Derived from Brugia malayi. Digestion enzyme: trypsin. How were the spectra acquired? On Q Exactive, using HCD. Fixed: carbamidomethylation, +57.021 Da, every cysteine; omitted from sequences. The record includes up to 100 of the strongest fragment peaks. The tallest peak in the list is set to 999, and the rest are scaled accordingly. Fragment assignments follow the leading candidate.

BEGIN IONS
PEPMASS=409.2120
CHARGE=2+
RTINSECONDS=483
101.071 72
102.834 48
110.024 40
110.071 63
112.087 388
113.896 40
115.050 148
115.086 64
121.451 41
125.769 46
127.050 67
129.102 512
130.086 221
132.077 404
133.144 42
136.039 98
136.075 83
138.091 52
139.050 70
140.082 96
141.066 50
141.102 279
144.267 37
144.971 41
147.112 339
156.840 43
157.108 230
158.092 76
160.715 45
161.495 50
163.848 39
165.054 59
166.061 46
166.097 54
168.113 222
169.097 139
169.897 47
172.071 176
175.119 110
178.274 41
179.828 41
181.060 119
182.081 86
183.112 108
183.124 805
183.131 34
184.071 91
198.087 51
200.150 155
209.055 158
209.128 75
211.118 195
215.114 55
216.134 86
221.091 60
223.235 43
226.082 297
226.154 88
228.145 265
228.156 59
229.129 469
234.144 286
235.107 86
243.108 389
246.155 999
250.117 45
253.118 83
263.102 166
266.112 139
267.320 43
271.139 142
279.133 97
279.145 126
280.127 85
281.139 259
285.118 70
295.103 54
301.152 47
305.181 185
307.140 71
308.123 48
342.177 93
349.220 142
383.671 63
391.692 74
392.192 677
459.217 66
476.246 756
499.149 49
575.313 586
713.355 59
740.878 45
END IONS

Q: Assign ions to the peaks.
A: 147.112 is y(1), 234.144 is y(2), 305.181 is y(3), 476.246 is y(5), 575.313 is y(6), 243.108 is b(2), 342.177 is b(3), 129.102 is y(1)-H2O, 130.086 is y(1)-NH3, 216.134 is y(2)-H2O, 459.217 is y(5)-NH3, 226.082 is b(2)-NH3, 215.114 is a(2), 271.139 is int. VGN, 101.071 is Q immonium

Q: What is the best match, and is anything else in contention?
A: NQVGNASK, 98%